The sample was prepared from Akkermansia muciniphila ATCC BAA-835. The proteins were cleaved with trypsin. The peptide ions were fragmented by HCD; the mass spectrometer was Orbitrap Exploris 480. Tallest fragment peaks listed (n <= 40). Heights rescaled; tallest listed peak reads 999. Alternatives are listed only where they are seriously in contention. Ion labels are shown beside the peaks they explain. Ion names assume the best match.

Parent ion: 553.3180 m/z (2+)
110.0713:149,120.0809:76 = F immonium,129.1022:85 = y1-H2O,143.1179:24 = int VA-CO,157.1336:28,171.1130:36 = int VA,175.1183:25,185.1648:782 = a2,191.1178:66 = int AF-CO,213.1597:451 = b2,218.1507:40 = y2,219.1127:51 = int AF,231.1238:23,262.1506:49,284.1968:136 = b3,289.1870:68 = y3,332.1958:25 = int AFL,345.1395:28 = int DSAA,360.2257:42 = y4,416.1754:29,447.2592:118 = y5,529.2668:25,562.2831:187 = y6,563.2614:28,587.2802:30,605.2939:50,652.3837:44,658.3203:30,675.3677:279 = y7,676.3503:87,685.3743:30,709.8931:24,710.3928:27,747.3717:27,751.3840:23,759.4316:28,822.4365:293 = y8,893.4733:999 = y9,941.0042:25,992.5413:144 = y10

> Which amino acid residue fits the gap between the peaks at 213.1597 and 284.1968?
Difference 71.0371, in line with alanine (A) (residue mass 71.0371).

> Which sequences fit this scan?
IVAFLDSAAAK, 0.99